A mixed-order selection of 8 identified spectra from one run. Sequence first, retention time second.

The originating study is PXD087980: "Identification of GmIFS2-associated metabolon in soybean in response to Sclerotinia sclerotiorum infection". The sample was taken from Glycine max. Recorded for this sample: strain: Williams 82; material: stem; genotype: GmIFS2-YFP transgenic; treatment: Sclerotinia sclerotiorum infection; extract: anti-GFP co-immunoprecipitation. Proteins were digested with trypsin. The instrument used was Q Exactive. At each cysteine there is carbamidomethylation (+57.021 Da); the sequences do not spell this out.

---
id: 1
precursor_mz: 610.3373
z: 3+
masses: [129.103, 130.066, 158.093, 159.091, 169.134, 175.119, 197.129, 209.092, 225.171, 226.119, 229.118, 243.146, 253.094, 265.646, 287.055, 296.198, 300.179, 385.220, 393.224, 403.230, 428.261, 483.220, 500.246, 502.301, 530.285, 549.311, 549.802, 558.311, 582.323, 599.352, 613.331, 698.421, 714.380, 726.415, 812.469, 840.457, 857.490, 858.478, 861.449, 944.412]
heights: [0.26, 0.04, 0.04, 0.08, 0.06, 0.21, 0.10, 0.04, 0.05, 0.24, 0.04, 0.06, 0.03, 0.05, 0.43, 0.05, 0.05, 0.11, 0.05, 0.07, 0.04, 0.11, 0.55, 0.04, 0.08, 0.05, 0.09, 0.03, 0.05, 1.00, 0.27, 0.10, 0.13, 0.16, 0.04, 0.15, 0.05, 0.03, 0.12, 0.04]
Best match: RIDDILNKFDPVVER [0.99]
Matched peaks: 158.09 [y(1)-NH3]; 169.13 [int PV-CO]; 175.12 [y(1)]; 197.13 [int PV]; 229.12 [int ID]; 243.15 [int NK]; 296.20 [int PVV]; 300.18 [y(5)++]; 385.22 [b(3)]; 403.23 [y(3)]; 483.22 [b(4)-NH3]; 500.25 [b(4)]; 502.30 [y(4)]; 549.31 [b(9)-H2O++]; 549.80 [b(9)-NH3++]; 558.31 [b(9)++]; 582.32 [y(5)-NH3]; 599.35 [y(5)]; 613.33 [b(5)]; 698.42 [a(6)]; 714.38 [y(6)]; 726.42 [b(6)]; 812.47 [a(7)]; 840.46 [b(7)]; 861.45 [y(7)]
RT (min): 32.1

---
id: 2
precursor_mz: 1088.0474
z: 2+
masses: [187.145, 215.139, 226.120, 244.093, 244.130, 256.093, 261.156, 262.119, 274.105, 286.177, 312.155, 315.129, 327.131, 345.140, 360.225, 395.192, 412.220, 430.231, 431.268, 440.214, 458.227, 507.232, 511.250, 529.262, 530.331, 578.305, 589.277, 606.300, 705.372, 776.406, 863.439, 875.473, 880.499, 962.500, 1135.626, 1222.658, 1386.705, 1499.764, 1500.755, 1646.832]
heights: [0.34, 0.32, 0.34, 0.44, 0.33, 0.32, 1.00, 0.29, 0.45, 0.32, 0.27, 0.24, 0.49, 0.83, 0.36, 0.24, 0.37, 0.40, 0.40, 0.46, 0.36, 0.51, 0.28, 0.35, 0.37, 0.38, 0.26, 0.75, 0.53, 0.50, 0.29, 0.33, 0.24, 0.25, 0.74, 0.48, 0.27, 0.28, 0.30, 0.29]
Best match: AGDTLAFNYSPGTHNVVAVNK [0.99]
Matched peaks: 187.15 [int TL-CO]; 215.14 [int TL]; 244.09 [b(3)]; 244.13 [y(2)-NH3]; 256.09 [int GDT-H2O]; 261.16 [y(2)]; 262.12 [int FN]; 274.11 [int GDT]; 286.18 [int TLA]; 327.13 [b(4)-H2O]; 345.14 [b(4)]; 360.23 [y(3)]; 430.23 [a(5)]; 440.21 [b(5)-H2O]; 458.23 [b(5)]; 507.23 [int PGTHN]; 511.25 [b(6)-H2O]; 529.26 [b(6)]; 530.33 [y(5)]; 606.30 [int PGTHNV]; 880.50 [y(8)]; 1135.63 [y(11)]; 1222.66 [y(12)]; 1499.76 [y(14)]; 1500.76 [y(14) isotope]; 1646.83 [y(15)]
RT (min): 18.3

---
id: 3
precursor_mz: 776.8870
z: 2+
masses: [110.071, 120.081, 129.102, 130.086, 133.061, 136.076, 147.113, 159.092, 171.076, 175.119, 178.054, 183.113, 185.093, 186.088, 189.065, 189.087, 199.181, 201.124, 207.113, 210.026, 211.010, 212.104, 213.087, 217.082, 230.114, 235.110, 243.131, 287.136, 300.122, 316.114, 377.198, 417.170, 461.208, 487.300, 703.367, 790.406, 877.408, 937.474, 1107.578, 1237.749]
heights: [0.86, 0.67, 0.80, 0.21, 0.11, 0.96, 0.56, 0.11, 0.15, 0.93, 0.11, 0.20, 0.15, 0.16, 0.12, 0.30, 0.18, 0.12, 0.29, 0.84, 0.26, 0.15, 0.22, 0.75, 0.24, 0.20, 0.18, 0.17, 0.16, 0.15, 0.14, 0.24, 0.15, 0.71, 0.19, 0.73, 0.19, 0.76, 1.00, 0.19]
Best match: SETQGLFSTDAIQR [0.99]
Matched peaks: 120.08 [imm(F)]; 175.12 [y(1)]; 186.09 [int QG]; 189.09 [a(2)]; 212.10 [int TQ-H2O]; 217.08 [b(2)]; 230.11 [int TQ]; 287.14 [int TQG]; 300.12 [b(3)-H2O]; 487.30 [y(4)]; 703.37 [y(6)]; 790.41 [y(7)]; 937.47 [y(8)]; 1107.58 [y(10)]
RT (min): 19.5

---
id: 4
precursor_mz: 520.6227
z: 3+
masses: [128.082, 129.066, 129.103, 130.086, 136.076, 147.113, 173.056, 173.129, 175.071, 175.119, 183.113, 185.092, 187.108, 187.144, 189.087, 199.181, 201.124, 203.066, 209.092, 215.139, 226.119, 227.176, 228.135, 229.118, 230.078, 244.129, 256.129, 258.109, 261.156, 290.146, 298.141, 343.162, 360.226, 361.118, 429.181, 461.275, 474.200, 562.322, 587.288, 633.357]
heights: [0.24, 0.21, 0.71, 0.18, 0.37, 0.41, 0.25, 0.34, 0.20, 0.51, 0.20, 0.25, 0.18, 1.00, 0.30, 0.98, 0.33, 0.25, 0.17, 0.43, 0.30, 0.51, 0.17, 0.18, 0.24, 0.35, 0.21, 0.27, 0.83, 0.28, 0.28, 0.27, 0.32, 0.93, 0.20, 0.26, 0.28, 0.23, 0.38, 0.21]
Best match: LIMNDLLNATTVNK [0.99]
Matched peaks: 129.10 [y(1)-H2O]; 130.09 [y(1)-NH3]; 147.11 [y(1)]; 199.18 [a(2)]; 227.18 [b(2)]; 244.13 [y(2)-NH3]; 261.16 [y(2)]; 343.16 [int NDL]; 360.23 [y(3)]; 361.12 [int MND]; 461.28 [y(4)]; 474.20 [int IMND]; 562.32 [y(5)]; 587.29 [b(5)]; 633.36 [y(6)]
RT (min): 37.6

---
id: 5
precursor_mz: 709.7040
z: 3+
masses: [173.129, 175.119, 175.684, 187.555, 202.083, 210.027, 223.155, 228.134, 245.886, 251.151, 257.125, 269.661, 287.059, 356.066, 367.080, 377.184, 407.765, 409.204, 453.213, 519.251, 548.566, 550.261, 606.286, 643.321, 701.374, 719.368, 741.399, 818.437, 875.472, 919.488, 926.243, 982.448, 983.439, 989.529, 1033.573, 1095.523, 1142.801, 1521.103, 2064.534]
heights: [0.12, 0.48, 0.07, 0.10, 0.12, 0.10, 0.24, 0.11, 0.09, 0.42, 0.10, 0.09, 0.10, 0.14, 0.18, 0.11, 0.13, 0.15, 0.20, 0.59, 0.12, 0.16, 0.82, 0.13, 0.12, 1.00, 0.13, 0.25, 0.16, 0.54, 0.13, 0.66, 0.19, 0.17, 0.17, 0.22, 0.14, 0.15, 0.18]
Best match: HLSDPFGNNLLTVISGSAER [0.99]
Matched peaks: 175.12 [y(1)]; 223.16 [a(2)]; 228.13 [int NL]; 251.15 [b(2)]; 453.21 [b(4)]; 519.25 [y(5)]; 550.26 [b(5)]; 606.29 [y(6)]; 643.32 [int PFGNNL]; 719.37 [y(7)]; 818.44 [y(8)]; 919.49 [y(9)]; 982.45 [b(9)]; 1095.52 [b(10)]
RT (min): 48.3

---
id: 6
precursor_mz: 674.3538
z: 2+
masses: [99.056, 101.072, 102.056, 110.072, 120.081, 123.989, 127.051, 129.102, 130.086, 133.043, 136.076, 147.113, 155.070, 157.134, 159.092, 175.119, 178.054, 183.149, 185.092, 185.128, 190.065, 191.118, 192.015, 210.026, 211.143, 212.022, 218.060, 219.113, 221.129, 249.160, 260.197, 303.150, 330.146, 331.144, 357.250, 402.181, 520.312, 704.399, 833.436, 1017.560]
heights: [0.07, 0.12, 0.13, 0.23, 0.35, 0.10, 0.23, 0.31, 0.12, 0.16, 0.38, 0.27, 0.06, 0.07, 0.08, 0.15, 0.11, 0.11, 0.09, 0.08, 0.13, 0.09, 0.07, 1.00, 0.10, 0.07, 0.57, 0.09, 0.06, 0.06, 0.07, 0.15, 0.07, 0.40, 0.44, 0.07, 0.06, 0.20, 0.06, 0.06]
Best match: CGIAIEPSYPLK [0.99]
Matched peaks: 102.06 [imm(E)]; 129.10 [y(1)-H2O]; 130.09 [y(1)-NH3]; 133.04 [a(1)]; 136.08 [imm(Y)]; 147.11 [y(1)]; 157.13 [int IA-CO]; 183.15 [int PL-CO]; 185.09 [int PS]; 185.13 [int IA]; 190.07 [a(2)]; 211.14 [int PL]; 218.06 [b(2)]; 260.20 [y(2)]; 303.15 [a(3)]; 331.14 [b(3)]; 357.25 [y(3)]; 402.18 [b(4)]; 520.31 [y(4)]; 704.40 [y(6)]; 833.44 [y(7)]; 1017.56 [y(9)]
RT (min): 21.5

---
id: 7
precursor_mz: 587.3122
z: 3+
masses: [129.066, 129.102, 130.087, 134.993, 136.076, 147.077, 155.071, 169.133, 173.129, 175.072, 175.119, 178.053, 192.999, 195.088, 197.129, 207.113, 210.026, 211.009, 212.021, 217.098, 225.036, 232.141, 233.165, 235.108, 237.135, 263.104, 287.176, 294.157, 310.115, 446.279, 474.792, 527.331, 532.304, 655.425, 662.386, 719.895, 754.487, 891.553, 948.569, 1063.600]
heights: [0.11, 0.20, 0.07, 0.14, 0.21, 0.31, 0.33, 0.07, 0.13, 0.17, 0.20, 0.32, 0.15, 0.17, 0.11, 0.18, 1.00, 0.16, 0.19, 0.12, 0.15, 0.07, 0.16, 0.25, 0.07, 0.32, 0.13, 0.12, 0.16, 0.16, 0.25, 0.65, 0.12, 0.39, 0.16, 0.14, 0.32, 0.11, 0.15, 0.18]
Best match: SSFDFIDGHVKPVVGR [0.99]
Matched peaks: 147.08 [a(2)]; 169.13 [int PV-CO]; 175.07 [b(2)]; 175.12 [y(1)]; 195.09 [int GH]; 197.13 [int PV]; 207.11 [int SF-CO]; 217.10 [int SF-H2O]; 232.14 [y(2)]; 235.11 [int SF]; 237.14 [int HV]; 263.10 [int FD]; 294.16 [int GHV]; 310.12 [int DGH]; 446.28 [y(8)++]; 474.79 [y(9)++]; 527.33 [y(5)]; 532.30 [y(10)++]; 655.43 [y(6)]; 662.39 [y(12)++]; 719.90 [y(13)++]; 754.49 [y(7)]; 891.55 [y(8)]; 948.57 [y(9)]; 1063.60 [y(10)]
RT (min): 19.5

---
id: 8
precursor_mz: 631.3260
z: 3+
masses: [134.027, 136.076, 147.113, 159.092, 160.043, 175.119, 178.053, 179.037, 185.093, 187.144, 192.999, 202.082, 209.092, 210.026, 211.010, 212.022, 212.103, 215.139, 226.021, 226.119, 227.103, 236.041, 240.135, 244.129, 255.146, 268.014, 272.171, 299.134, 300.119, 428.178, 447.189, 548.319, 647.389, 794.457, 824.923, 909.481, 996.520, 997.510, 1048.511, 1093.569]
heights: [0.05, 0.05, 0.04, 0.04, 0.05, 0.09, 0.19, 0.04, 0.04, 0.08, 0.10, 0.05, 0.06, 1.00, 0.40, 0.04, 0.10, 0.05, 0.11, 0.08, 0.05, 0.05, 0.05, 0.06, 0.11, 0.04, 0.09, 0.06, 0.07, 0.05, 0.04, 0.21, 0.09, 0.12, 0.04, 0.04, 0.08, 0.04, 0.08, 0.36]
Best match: KDPNSEKPSDFVYLPR [0.99]
Matched peaks: 136.08 [imm(Y)]; 175.12 [y(1)]; 226.12 [b(2)-H2O]; 227.10 [b(2)-NH3]; 244.13 [b(2)]; 255.15 [y(2)-NH3]; 272.17 [y(2)]; 299.13 [int PNS]; 300.12 [int PSD]; 428.18 [int PNSE]; 447.19 [int PSDF]; 548.32 [y(4)]; 647.39 [y(5)]; 794.46 [y(6)]; 824.92 [y(14)++]; 909.48 [y(7)]; 996.52 [y(8)]; 1093.57 [y(9)]
RT (min): 14.7